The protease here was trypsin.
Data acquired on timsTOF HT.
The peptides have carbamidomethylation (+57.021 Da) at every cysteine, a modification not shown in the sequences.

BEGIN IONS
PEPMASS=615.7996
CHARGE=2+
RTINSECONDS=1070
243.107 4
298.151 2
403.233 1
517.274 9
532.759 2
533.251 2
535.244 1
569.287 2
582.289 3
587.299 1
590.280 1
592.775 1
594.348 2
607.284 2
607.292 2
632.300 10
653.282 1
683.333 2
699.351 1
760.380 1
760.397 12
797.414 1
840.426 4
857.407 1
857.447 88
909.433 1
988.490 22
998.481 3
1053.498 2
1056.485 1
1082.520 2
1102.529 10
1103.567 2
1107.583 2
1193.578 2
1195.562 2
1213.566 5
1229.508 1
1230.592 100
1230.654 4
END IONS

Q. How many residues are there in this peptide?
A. It contains 11 residues.

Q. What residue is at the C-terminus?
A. Arginine [R].

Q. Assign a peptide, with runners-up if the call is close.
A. GANMPKDNVER
Certainty: high
Competing matches: none

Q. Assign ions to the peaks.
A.
* 243.107 = b3
* 403.233 = y3
* 517.274 = y4
* 587.299 = y10^2
* 607.284 = parent-NH3^2
* 632.300 = y5
* 683.333 = internal PKDNVE
* 760.397 = y6
* 840.426 = y7-NH3
* 857.447 = y7
* 909.433 = b9-H2O
* 988.490 = y8
* 1056.485 = b10
* 1102.529 = y9
* 1230.592 = parent

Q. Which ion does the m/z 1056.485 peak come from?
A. Assignment for m/z 1056.485: b10, i.e. the first 10 residues (GANMPKDNVE), charge 1+.